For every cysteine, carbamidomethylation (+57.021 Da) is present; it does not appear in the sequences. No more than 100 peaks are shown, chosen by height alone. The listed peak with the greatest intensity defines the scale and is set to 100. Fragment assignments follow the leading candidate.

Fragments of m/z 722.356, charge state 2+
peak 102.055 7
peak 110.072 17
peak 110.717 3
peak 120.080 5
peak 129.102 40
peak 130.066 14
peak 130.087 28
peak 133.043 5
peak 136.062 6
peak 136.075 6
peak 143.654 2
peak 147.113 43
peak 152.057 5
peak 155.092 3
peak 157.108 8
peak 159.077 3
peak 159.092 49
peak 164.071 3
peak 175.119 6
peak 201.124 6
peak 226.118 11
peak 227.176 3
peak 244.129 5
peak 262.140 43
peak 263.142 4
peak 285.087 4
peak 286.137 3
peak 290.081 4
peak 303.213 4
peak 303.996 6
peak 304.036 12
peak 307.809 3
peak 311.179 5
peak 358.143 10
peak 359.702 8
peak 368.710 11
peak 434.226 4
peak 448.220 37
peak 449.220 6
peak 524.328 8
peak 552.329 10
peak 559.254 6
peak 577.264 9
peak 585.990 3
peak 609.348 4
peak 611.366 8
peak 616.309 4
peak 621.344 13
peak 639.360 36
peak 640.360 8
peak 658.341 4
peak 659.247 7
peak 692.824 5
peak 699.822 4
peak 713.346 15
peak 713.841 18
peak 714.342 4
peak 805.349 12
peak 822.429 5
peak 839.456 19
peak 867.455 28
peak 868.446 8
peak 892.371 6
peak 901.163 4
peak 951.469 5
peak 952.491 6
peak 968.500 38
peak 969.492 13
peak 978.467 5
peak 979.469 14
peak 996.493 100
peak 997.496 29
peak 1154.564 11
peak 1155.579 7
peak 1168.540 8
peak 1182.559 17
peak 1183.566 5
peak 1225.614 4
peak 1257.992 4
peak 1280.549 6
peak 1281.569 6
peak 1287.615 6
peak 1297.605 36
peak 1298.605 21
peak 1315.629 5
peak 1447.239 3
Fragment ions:
y1 147.113
y2 262.140
y3 448.220
y4 577.264
y6 805.349
y7 892.371
y12 1287.615
b6 552.329
b7 639.360
b8^2 368.710
b9 867.455
b9^2 434.226
b10 996.493
b11 1182.559
b12 1297.605
y1-H2O 129.102
y1-NH3 130.087
y2-H2O 244.129
y4-H2O 559.254
b7-H2O 621.344
b7-H2O^2 311.179
b8-H2O^2 359.702
b10-H2O 978.467
b10-NH3 979.469
a6 524.328
a7 611.366
a9 839.456
a10 968.500
p-H2O^2 713.346
p-NH3^2 713.841
internal-IS 201.124
internal-PAG 226.118
internal-PME 358.143
internal-PMEWD 659.247
E immonium 102.055
W immonium 159.092
y2 M+1 263.142
y3 M+1 449.220
b7 M+1 640.360
p-NH3^2 M+1 714.342
b10 M+1 997.496
b11 M+1 1183.566
b12 M+1 1298.605
Candidates, best first: {"RPAGGISPMEWDK": 0.99}
Monoisotopic mass: 1442.6976 Da
Backbone bonds with an ion: 8 of 12
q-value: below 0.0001
Source protein: N-acetylneuraminate synthase (neuB, A0AAI8MNA6)
Location: 305-317
Protein's organism: Helicobacter cinaedi
Measured neutral mass: 1442.697 Da
Order taken from the database: P2-I6

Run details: The analysed material came from Helicobacter cinaedi CCUG 18818 = ATCC BAA-847. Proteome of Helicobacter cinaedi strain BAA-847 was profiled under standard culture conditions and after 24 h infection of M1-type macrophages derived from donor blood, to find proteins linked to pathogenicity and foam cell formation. Conditions of this sample: strain: ATCC BAA-847. Proteolysis was carried out with trypsin. The measurements were made on Q Exactive HF.